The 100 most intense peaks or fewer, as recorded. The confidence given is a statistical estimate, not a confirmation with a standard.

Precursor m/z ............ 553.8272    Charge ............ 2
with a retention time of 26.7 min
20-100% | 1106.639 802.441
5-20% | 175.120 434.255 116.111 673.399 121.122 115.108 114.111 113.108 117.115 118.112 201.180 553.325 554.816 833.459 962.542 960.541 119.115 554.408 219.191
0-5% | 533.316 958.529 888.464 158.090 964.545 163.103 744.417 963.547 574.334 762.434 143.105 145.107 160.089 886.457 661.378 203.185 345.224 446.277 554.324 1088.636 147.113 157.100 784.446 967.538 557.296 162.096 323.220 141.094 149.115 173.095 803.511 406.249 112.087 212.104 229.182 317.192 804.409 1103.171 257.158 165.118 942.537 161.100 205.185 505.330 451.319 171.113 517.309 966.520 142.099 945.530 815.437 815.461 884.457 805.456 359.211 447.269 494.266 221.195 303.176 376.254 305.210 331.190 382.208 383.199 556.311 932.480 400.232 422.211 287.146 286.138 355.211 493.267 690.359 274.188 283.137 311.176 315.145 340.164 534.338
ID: (itraq8)-EVQTAVR (prob. 0.99)
Theoretical neutral mass: 1105.6398 Da
Mass error: +0.0 ppm
Matched intensity: 58%
Order taken from the database: none
Assignments:
112.087: R-NH3 immonium
113.108: reporter
114.111: reporter
115.108: reporter
116.111: reporter
117.115: reporter
118.112: reporter
119.115: reporter
121.122: reporter
158.090: y1-NH3
175.120: y1
257.158: y2-NH3
274.188: y2
305.210: intact tag
345.224: y3
434.255: b1
446.277: y4
505.330: a2
533.316: b2
556.311: y5-H2O
557.296: y5-NH3
574.334: y5
661.378: b3
673.399: y6
744.417: b4-H2O
762.434: b4
815.461: b5-H2O
833.459: b5
1106.639: precursor

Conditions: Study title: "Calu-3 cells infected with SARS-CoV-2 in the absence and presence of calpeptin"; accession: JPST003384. Sampled organism(s): Homo sapiens. Conditions of this sample: strain: Calu-3; material: cells. Digestion was done with trypsin. MS instrument: TripleTOF 5600.